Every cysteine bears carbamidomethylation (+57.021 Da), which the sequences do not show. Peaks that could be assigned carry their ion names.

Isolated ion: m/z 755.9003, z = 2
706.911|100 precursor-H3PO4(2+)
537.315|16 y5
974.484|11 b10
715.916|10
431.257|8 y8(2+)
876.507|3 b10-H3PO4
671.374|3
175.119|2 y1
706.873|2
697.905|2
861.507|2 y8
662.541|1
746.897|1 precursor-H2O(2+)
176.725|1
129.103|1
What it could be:
- VALAAGS(+79.97)PARPPPAR [toss-up, 60%]
- none of these [toss-up, 40%]
Neutral mass: 1509.786 Da

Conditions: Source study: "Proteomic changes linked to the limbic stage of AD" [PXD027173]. Organism(s): Homo sapiens. Postmortem brain regions affected in the limbic stage of Alzheimer's disease (Braak III-IV) were compared with control brains by global proteomics, acetylation stoichiometry and phosphoproteomics. The regions are total hippocampus, CA1, entorhinal cortex and perirhinal cortex. Only 7 runs are deposited here, all from Alzheimer's disease tissue, mostly phosphoproteome runs. Conditions of this sample: material: brain tissue, entorhinal cortex; clinical group: Alzheimer's disease (Braak stage III-IV); extract: Fe(III)-IMAC phosphopeptide enrichment. Proteins were subjected to digestion with trypsin. Instrument used: Q Exactive HF. Fragmentation used: HCD.